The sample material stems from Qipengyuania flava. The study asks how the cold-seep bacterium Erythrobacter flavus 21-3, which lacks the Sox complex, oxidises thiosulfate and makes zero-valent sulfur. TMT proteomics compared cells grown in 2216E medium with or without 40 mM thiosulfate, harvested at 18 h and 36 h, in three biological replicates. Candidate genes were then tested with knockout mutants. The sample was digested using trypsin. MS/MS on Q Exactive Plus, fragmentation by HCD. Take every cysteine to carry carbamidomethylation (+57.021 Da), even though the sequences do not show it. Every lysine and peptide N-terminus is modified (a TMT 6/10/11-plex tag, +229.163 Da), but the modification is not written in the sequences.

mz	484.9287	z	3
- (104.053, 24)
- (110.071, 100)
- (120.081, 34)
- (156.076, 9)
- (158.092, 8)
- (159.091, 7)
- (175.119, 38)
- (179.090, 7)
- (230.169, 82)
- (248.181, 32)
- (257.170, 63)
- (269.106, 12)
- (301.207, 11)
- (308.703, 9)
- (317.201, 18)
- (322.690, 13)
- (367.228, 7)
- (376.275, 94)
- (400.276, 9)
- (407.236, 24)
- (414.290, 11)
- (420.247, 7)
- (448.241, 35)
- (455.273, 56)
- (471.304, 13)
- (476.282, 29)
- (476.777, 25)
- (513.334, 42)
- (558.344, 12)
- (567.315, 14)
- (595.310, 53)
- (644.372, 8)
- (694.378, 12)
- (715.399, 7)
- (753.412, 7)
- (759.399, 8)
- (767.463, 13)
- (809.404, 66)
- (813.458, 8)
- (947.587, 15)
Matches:
- SMFVDMHK | 99%
Formula: C59[13C]8H107N13[15N]2O16S2
Monoisotopic mass: 1451.7671 Da
Error: -1.9 ppm
Bond coverage: 7 of 7
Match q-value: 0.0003
Observed mass: 1451.764 Da
Order not shown by the fragments: none
Annotation:
- imm(M), 104.053
- imm(H), 110.071
- imm(F), 120.081
- tag ion, 230.169
- y2^2+, 257.170
- int(MH), 269.106
- b1, 317.201
- y3^2+, 322.690
- y1, 376.275
- a2, 420.247
- b2, 448.241
- y2, 513.334
- a3, 567.315
- b3, 595.310
- y3, 644.372
- b4, 694.378
- y4, 759.399
- b5, 809.404